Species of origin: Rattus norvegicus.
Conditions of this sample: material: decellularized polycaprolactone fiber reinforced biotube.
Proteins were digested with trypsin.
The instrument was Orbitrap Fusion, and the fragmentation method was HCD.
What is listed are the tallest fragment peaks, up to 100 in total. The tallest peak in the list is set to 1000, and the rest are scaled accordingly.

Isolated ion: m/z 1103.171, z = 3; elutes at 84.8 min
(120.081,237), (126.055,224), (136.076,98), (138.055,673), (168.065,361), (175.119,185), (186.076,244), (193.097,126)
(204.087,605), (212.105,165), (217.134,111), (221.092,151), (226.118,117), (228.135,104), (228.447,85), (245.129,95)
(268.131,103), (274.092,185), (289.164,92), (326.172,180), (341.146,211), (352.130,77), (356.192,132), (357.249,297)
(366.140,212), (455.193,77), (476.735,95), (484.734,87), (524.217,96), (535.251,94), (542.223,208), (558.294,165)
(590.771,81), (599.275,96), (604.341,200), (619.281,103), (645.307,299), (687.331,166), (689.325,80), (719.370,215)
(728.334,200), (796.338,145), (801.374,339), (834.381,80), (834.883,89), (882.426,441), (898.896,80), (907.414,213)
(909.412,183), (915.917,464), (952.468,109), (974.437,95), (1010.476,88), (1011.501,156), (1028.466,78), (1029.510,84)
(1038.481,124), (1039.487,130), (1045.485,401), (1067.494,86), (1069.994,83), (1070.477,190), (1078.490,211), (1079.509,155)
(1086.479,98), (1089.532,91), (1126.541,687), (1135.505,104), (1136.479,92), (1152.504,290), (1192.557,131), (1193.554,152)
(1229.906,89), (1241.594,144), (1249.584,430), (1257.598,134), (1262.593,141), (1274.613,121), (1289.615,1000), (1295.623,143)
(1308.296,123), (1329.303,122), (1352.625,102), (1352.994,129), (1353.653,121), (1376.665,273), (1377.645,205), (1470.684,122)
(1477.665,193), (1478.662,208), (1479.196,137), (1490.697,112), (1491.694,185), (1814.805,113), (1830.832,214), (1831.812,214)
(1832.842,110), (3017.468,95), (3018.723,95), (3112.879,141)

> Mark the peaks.
175.12  y1
604.34  y5
719.37  y6
882.43  y7
1045.49  y8
1192.56  y9
1289.62  y10
645.31  y10++
1376.67  y11
1490.70  y12
1830.83  y15
915.92  y15++
1078.49  y18++
1135.51  y19++
1478.66  y25++
221.09  b2
352.13  b3
796.34  b7
909.41  b8
1152.50  b10
1477.67  b13
1028.47  y8-NH3
801.37  y13-H2O++
907.41  y15-NH3++
1069.99  y18-NH3++
193.10  a2
326.17  PLD internal
341.15  ENP internal
542.22  PNENS internal
558.29  PPSYI internal
687.33  PPSYIE internal
120.08  immonium F
136.08  immonium Y
1193.55  y9 isotope
1491.69  y12 isotope

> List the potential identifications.
1. GYMPPSYIENPLDPNENSPFYYDNTTLR | 0.99